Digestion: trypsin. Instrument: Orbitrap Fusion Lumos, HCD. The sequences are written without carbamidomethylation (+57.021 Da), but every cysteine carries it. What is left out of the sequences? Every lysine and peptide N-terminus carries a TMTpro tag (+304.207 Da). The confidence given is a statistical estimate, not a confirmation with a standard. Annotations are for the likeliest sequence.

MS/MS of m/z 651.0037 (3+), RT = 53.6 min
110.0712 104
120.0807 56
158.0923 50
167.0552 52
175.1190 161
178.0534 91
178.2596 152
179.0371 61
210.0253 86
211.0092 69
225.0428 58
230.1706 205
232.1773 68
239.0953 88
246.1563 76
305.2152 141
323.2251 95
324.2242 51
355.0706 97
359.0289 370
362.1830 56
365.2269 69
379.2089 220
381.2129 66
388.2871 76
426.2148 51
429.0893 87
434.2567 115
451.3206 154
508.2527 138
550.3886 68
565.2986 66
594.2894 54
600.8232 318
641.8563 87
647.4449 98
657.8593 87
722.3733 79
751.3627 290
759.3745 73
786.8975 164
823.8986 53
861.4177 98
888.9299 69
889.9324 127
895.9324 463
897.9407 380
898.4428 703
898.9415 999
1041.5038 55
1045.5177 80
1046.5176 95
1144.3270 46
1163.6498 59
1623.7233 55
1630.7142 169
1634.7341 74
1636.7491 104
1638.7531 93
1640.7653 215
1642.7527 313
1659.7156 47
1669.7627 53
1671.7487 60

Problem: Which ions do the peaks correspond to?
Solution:
| m/z | ion |
|---|---|
| 175.1190 | y1 +R |
| 379.2089 | y3 +FG |
| 508.2527 | y4 +E |
| 600.8232 | y7²⁺ +MKE |
| 759.3745 | y10²⁺ +MAN(deam) |
| 434.2567 | b1 +E |
| 565.2986 | b2 +M |
| 751.3627 | b4 +AN(deam) |
| 657.8593 | b6²⁺ +MK |
| 722.3733 | b7²⁺ +E |
| 786.8975 | b8²⁺ +E |
| 158.0923 | y1-NH3 |
| 362.1830 | y3-NH3 |
| 120.0807 | imm. F |
| 305.2152 | whole tag |

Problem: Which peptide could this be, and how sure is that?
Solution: EMAN(deam)MKEEFGR, probability 0.98

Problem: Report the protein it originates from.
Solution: Myosin-6 (Myh6, Q02566), residues 850 to 860.

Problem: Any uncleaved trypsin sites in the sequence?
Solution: After K6; 1 in total.